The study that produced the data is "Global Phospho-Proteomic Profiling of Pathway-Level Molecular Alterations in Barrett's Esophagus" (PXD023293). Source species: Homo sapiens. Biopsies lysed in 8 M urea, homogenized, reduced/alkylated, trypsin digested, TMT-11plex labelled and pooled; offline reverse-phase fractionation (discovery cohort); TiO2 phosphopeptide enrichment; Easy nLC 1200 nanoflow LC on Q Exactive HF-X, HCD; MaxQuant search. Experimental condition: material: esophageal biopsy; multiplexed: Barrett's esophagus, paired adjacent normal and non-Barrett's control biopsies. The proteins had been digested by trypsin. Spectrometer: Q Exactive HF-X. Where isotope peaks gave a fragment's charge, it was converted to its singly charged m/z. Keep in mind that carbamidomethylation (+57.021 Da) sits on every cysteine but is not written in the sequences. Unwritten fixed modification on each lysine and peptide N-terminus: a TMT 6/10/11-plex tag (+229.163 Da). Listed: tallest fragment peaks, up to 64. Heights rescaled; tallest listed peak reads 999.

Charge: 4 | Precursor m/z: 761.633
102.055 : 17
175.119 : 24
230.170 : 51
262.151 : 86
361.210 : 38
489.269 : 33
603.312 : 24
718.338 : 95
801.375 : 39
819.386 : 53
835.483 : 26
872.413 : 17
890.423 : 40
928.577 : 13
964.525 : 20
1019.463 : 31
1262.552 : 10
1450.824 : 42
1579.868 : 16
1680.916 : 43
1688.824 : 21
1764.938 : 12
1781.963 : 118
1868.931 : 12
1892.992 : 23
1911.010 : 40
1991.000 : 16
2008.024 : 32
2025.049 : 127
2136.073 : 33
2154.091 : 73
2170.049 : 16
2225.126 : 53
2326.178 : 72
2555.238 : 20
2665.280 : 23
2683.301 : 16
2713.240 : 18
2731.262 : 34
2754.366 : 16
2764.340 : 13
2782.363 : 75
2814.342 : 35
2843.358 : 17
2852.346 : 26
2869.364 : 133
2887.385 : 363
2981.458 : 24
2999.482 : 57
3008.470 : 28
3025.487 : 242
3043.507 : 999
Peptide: MQNDTAENETTEKEEKSESR
Probability: 0.99
Modified residues: only the fixed ones
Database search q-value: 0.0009
Protein match: Caldesmon (CALD1, Q05682)
Position in protein: 137-156
Order taken from the database: K13-E14, K16-E18
Fragment assignments: 175.119 y1 | 262.151 y2 | 835.483 y5 | 964.525 y6 | 1450.824 y8 | 1579.868 y9 | 1680.916 y10 | 1781.963 y11 | 1911.010 y12 | 2025.049 y13 | 2154.091 y14 | 2225.126 y15 | 2326.178 y16 | 2555.238 y18 | 2683.301 y19 | 361.210 b1 | 489.269 b2 | 603.312 b3 | 718.338 b4 | 819.386 b5 | 890.423 b6 | 1019.463 b7 | 1262.552 b9 | 2782.363 b18 | 1764.938 y11-NH3 | 1892.992 y12-H2O | 2008.024 y13-NH3 | 2136.073 y14-H2O | 2665.280 y19-H2O | 801.375 b5-H2O | 872.413 b6-H2O | 2764.340 b18-H2O | 2852.346 b19-NH3 | 2754.366 a18 | 3043.507 precursor | 102.055 immonium E | 230.170 whole tag